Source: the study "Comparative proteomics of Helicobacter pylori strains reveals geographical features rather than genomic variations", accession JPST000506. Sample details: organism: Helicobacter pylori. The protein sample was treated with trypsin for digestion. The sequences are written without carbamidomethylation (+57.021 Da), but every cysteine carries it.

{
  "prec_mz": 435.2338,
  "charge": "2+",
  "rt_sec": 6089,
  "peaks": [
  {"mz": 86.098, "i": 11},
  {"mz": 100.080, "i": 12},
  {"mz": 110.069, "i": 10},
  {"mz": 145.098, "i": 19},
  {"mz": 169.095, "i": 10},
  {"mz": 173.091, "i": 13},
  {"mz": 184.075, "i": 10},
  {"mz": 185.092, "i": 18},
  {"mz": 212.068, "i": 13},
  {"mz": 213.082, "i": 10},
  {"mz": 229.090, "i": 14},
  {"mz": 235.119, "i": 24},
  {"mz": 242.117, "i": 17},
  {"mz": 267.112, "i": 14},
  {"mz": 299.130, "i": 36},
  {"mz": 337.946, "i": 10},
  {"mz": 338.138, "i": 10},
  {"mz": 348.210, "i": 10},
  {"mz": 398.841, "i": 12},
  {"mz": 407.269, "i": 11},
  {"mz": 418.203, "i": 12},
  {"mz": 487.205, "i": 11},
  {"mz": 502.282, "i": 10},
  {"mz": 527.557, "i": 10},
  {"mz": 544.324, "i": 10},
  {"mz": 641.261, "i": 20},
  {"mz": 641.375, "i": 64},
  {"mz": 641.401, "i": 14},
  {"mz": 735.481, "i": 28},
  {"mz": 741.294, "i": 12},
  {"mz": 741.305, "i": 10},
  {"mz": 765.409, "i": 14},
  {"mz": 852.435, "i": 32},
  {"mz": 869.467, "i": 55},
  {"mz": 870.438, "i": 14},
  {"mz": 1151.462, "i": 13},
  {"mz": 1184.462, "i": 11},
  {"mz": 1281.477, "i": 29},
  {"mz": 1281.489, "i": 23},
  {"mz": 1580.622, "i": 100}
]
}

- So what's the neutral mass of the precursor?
  The value is 868.453 Da, the product of (m/z − 1.00728) and 2.

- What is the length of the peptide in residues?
  7 amino acid residues.

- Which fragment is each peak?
  407.269  y3
544.324  y4
641.375  y5
229.090  b2
212.068  b2-NH3
869.467  p
86.098  immonium L/I
110.069  immonium H

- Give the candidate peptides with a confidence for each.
  NNPHLFK
Estimated confidence: 90%

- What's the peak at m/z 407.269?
  The ion y3 accounts for m/z 407.269: the last 3 residues (LFK), charge 1+.

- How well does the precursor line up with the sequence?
  Theory gives m/z 435.2350; the error is then -2.9 ppm.